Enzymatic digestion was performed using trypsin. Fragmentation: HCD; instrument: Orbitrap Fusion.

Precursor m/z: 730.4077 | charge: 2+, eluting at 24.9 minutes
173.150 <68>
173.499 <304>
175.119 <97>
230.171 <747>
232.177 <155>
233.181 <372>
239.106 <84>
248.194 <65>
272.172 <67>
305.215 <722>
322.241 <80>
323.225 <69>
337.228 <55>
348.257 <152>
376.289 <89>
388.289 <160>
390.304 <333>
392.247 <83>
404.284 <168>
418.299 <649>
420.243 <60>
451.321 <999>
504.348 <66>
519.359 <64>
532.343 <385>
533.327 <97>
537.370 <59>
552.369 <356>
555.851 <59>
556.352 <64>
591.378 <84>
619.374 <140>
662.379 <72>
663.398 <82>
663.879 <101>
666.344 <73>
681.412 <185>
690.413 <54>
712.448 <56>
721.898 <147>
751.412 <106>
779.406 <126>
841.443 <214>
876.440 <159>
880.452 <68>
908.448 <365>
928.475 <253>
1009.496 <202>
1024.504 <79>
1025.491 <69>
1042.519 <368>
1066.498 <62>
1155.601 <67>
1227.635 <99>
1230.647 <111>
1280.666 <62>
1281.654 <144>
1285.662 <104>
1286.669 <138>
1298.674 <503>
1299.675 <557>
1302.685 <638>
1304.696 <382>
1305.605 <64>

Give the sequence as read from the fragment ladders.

At charge 2+, a precursor m/z of 730.4077 gives a neutral mass of 1458.801 Da.

y ladder (C-terminus first), start = water + proton (19.018):
y1 451.321: +432.303 = K(+304.21)
y2 552.369: +101.048 = T
y3 681.412: +129.043 = E
y4 841.443: +160.031 = C(+57.02)
y5 928.475: +87.032 = S
y6 1042.519: +114.044 = N
From the final y ion to the full peptide (MH+): 417.29 = L/I with the terminal +304.21

b ladder (N-terminus first), start = proton (1.007):
b1 418.299: +417.292 = L/I with the terminal +304.21
b2 532.343: +114.044 = N
b3 619.374: +87.031 = S
b4 779.406: +160.032 = C(+57.02)
b5 908.448: +129.042 = E
b6 1009.496: +101.048 = T
MH+ - H2O - last b ion: 432.30 = K(+304.21)

The match is the peptide (+304.21)-LNSC(+57.02)ETK(+304.21). Its calculated mass is 1458.800 Da. Note that the steps do not separate L from I.

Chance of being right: 99%
Annotation: 305.215 (whole tag); 390.304 (a1); 418.299 (b1); 451.321 (y1); 504.348 (a2); 532.343 (b2); 552.369 (y2); 591.378 (a3); 619.374 (b3); 663.398 (y3-H2O); 681.412 (y3); 721.898 (parent-NH3^2); 751.412 (a4); 779.406 (b4); 841.443 (y4); 880.452 (a5); 908.448 (b5); 928.475 (y5); 1009.496 (b6); 1024.504 (y6-H2O); 1025.491 (y6-NH3); 1042.519 (y6)